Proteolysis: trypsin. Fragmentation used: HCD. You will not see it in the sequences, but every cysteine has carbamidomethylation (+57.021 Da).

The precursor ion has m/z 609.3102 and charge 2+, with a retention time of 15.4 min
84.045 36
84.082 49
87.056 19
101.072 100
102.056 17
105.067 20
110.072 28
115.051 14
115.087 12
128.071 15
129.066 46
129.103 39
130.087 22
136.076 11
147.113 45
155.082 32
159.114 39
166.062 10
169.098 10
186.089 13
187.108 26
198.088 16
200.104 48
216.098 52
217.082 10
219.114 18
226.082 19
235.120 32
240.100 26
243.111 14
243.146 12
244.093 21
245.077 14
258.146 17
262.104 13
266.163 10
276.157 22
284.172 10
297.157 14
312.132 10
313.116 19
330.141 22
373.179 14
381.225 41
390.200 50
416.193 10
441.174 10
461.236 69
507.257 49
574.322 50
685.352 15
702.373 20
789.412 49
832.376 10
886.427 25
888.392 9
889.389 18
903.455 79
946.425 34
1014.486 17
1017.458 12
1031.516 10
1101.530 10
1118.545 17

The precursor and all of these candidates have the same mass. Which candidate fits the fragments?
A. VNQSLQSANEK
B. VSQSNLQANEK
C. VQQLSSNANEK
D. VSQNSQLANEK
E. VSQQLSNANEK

D, VSQNSQLANEK.

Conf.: almost certain
What each peak is: y1 = 147.113, y2 = 276.157, y3 = 390.200, y4 = 461.236, y5 = 574.322, y6 = 702.373, y7 = 789.412, y8 = 903.455, y9 = 1031.516, y10 = 1118.545, b2 = 187.108, y1-H2O = 129.103, y1-NH3 = 130.087, y2-H2O = 258.146, y6-NH3 = 685.352, y8-NH3 = 886.427, y9-NH3 = 1014.486, y9-H2O²⁺ = 507.257, y10-NH3 = 1101.530, b2-H2O = 169.098, b3-H2O = 297.157, a2 = 159.114, SQN-H2O internal = 312.132, SQN internal = 330.141, immonium E-H2O = 84.045, immonium K-NH3 = 84.082, immonium N = 87.056, immonium Q = 101.072, immonium E = 102.056